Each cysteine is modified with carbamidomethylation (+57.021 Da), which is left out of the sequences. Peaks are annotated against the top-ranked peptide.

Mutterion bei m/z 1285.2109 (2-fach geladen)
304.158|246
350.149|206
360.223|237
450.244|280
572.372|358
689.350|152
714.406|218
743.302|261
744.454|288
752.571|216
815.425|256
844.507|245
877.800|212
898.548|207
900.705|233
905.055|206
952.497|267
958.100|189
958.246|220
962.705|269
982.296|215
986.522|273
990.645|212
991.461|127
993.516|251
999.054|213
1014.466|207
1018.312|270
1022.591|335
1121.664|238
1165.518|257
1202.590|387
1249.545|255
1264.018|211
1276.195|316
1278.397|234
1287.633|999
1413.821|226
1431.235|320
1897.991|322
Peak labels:
572.372: y5
1276.195: precursor-H2O 2+
744.454: y7
360.223: y3
714.406: b7
898.548: b9
Peptide candidates:
1. GGYPILIIAEDIEQEALATLVVNK - uncertain
Neutral mass: 2568.407 Da

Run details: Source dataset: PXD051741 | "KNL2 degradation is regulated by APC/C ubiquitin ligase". The sample is from Arabidopsis thaliana. Experimental condition: extract: IgG bead affinity purification, in-gel tryptic digest. The enzyme used for digestion was trypsin. MS/MS acquired on maXis.